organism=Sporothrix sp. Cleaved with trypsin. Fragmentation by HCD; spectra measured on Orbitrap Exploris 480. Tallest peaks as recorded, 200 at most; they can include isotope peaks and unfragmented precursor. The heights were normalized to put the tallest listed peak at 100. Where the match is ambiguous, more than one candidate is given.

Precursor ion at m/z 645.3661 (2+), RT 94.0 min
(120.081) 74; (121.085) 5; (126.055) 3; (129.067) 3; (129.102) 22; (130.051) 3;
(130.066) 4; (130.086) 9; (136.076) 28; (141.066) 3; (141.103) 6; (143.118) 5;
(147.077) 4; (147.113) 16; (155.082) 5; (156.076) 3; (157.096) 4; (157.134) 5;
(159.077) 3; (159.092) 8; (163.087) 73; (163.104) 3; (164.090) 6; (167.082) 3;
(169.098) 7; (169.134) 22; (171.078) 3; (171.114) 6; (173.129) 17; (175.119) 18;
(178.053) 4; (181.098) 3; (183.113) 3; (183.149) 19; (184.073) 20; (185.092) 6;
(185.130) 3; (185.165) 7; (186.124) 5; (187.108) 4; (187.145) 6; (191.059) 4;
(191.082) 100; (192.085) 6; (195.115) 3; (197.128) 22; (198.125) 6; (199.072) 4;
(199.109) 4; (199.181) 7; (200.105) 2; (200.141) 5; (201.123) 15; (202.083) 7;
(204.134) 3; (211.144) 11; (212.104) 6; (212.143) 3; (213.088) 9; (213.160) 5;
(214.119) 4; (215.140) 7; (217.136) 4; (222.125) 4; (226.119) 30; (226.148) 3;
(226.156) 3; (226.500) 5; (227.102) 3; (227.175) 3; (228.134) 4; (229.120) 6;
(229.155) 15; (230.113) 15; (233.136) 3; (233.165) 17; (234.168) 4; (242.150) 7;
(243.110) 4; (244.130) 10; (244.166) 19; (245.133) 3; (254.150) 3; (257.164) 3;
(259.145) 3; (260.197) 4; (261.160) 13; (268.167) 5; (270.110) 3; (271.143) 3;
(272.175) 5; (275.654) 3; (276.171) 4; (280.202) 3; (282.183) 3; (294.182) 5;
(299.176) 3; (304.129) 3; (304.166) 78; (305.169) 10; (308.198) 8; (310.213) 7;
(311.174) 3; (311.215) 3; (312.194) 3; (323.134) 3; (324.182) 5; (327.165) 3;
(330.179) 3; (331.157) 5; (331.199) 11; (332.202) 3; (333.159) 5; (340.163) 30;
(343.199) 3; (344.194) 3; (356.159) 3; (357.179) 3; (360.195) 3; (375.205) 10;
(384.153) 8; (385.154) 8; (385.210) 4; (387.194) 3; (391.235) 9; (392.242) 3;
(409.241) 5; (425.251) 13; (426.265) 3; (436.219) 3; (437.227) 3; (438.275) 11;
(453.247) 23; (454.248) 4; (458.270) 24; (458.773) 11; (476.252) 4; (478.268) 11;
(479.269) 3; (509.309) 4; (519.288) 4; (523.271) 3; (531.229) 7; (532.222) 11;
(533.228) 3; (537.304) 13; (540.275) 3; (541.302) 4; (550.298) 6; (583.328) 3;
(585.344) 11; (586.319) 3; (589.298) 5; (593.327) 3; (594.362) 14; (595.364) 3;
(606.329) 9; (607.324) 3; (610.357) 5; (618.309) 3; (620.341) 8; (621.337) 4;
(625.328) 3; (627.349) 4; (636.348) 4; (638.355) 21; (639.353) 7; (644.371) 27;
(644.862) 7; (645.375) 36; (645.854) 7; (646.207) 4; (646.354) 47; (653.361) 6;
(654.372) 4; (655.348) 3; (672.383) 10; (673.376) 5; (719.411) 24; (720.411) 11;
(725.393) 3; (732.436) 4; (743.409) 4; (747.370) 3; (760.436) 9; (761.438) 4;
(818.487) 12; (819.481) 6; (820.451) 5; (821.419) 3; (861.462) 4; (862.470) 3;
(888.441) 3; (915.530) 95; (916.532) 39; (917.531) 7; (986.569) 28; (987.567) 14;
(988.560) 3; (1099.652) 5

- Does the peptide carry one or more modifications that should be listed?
  Yes, the peptide is modified: carbamylation on the N-terminus.

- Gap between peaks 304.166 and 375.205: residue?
  The spacing of 71.039 matches alanine (A), whose residue mass is 71.037.

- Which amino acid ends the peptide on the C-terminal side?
  Lysine (K).

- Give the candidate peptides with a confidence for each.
  (carb)-FIAPVLQFSPK [85%]

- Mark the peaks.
  - 147.113: y1 +K
- 244.166: y2 +P
- 331.199: y3 +S
- 478.268: y4 +F
- 606.329: y5 +Q
- 719.411: y6 +L
- 818.487: y7 +V
- 915.530: y8 +P
- 458.270: y8^2
- 986.569: y9 +A
- 1099.652: y10 +I
- 191.082: b1 +(carb)-F
- 304.166: b2 +I
- 375.205: b3 +A
- 129.102: y1-18
- 130.086: y1-17
- 226.156: y2-18
- 589.298: y5-17
- 163.087: a1
- 276.171: a2
- 141.103: int AP-28
- 157.096: int SP-28
- 157.134: int IA-28
- 167.082: int SP-18
- 169.098: int AP
- 169.134: int PV-28
- 185.092: int SP
- 185.130: int IA
- 185.165: int VL-28
- 197.128: int PV
- 213.160: int VL
- 242.150: int LQ
- 268.167: int APV
- 282.183: int IAP
- 310.213: int PVL
- 438.275: int PVLQ
- 476.252: int LQFS
- 585.344: int PVLQF
- 120.081: imm. F
- 121.085: imm. F 13C
- 164.090: a1 13C
- 192.085: b1 13C
- 305.169: b2 13C
- 311.215: int PVL 13C
- 332.202: y3 13C
- 458.773: y8^2 13C
- 479.269: y4 13C
- 720.411: y6 13C
- 916.532: y8 13C
- 917.531: y8 13C2
- 987.567: y9 13C